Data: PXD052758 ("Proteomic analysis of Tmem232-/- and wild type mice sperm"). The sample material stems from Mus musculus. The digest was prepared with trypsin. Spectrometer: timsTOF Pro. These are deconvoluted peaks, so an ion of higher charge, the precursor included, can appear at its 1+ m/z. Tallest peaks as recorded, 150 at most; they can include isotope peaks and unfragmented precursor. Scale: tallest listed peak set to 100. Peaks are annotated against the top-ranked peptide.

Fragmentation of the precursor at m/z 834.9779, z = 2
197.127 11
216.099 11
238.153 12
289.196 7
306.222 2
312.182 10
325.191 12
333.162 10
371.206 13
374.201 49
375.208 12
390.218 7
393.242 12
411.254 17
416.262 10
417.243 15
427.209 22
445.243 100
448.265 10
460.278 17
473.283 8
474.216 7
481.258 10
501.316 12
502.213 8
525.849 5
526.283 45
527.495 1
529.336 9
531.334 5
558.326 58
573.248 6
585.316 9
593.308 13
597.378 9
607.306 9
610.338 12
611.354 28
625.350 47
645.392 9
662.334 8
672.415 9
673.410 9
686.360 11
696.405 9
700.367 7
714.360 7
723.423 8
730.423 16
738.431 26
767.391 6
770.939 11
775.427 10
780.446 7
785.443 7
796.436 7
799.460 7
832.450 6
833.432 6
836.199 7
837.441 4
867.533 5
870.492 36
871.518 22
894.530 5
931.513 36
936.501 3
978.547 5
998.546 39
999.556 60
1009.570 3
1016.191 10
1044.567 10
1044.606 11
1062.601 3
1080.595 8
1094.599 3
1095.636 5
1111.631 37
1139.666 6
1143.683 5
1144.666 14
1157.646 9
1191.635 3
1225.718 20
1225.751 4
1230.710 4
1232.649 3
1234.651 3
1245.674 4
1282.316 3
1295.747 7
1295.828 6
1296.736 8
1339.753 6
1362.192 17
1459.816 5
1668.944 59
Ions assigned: b3 = 374.201; b3 isotope = 375.208; y3 = 416.262; b4 = 445.243; y4 = 473.283; b5 = 558.326; y5-NH3 = 593.308; y5 = 610.338; y6 = 723.423; b7 = 799.460; y7 = 870.492; y8 = 998.546; y9-NH3 = 1094.599; y9 = 1111.631; y11 = 1295.747; precursor = 1668.944
First choice: (+26.02)-LAYAIIQFLHGQLR, 0.90
Mods: an acetaldehyde adduct on the N-terminus
Error: -5.9 ppm
Explained intensity: 34%
Bond coverage: 9 of 13
Species: Mus musculus
Residues the ladder does not order: L1-Y3, Q12-R14